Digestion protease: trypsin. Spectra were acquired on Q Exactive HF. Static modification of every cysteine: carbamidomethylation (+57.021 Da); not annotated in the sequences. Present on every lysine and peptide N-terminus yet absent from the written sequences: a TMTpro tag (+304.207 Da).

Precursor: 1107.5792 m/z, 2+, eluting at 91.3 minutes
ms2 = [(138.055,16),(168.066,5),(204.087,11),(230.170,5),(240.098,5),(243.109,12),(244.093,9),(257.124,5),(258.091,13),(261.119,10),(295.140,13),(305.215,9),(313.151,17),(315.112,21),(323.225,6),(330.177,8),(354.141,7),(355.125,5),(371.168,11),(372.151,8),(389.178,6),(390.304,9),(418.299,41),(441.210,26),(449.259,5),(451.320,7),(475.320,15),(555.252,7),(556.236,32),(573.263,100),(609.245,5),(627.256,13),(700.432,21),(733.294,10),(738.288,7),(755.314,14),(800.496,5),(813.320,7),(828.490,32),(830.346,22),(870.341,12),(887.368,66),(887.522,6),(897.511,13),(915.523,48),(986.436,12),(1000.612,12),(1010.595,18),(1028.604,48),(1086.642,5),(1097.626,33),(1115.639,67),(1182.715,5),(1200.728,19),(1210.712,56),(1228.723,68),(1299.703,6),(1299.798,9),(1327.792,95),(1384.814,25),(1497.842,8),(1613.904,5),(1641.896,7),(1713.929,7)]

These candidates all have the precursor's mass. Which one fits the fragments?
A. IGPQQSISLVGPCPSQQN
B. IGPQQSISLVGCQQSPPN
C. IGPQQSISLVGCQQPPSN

A = IGPQQSISLVGPCPSQQN.

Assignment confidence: firm
Fragment matches: {"261.119": "y2", "389.178": "y3", "573.263": "y5", "733.294": "y6", "830.346": "y7", "887.368": "y8", "986.436": "y9", "418.299": "b1", "475.320": "b2", "700.432": "b4", "828.490": "b5", "915.523": "b6", "1028.604": "b7", "1115.639": "b8", "1228.723": "b9", "1327.792": "b10", "1384.814": "b11", "1641.896": "b13", "243.109": "y2-H2O", "244.093": "y2-NH3", "371.168": "y3-H2O", "372.151": "y3-NH3", "555.252": "y5-H2O", "556.236": "y5-NH3", "813.320": "y7-NH3", "870.341": "y8-NH3", "897.511": "b6-H2O", "1010.595": "b7-H2O", "1097.626": "b8-H2O", "1210.712": "b9-H2O", "390.304": "a1", "800.496": "a5", "887.522": "a6", "1000.612": "a7", "1200.728": "a9", "1299.798": "a10", "1613.904": "a13", "257.124": "QQ internal", "258.091": "PC internal", "295.140": "PSQ-H2O internal", "313.151": "PSQ internal", "315.112": "GPC internal", "441.210": "PQQS internal", "305.215": "whole tag"}